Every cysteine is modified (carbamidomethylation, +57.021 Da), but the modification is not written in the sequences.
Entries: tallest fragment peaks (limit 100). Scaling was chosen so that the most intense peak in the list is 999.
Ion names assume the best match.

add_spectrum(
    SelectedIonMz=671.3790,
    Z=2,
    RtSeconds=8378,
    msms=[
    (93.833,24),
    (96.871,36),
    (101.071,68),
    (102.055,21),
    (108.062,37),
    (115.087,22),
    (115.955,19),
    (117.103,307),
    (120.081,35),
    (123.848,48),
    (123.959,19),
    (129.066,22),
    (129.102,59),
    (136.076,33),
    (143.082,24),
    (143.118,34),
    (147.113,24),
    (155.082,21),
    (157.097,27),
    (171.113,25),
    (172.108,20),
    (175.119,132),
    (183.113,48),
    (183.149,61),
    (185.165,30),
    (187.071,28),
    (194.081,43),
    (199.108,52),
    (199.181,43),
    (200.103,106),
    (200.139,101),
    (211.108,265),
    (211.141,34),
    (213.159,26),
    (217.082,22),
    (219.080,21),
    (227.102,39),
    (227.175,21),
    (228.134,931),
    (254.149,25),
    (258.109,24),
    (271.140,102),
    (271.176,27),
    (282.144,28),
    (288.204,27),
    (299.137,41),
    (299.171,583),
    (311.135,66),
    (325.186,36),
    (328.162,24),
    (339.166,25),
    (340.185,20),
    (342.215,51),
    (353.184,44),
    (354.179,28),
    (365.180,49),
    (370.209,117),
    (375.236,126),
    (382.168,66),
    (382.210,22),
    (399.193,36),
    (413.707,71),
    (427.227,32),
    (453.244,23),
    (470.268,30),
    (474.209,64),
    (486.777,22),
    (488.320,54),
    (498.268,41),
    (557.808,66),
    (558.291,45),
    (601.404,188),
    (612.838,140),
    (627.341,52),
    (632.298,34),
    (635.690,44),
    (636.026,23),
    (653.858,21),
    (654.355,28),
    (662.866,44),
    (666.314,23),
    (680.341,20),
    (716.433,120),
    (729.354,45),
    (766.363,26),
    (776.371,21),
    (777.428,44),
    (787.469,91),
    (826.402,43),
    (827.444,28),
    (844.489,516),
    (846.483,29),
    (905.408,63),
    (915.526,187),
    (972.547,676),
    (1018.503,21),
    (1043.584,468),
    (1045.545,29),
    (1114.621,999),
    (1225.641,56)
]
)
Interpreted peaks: immonium Q (101.071); internal AA-CO (115.087); internal AG (129.066); internal AA (143.082); internal QA-CO (172.108); y1 (175.119); internal AD (187.071); internal LI-CO (199.181); internal QA (200.103); a2 (200.139); b2-NH3 (211.108); internal LI (227.175); b2 (228.134); internal QAA (271.140); a3 (271.176); b3-NH3 (282.144); y2 (288.204); b3 (299.171); internal QAAG (328.162); a4 (342.215); b4-NH3 (353.184); b4 (370.209); y3 (375.236); b5 (427.227); y10^2+ (486.777); y4 (488.320); b6 (498.268); y5 (601.404); y13-H2O^2+ (612.838); prec-NH3^2+ (662.866); y6 (716.433); y7 (787.469); y8 (844.489); y9 (915.526); y10 (972.547); y11 (1043.584); y12 (1114.621)
Possible identities:
  VQAAGAGADLISLR, secure
PTMs: none | Elemental formula: C57H100N18O19 | Precursor mass error: +1.7 ppm | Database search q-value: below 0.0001 | Precursor neutral mass: 1340.743 Da | Order not fixed by the main ion series: V1-Q2

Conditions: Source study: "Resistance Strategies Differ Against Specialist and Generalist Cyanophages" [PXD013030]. Sample conditions: organism: Synechococcus; treatment: cyanophage infection. The digestion used trypsin. Peptides were fragmented with HCD and the spectra were recorded on Q Exactive.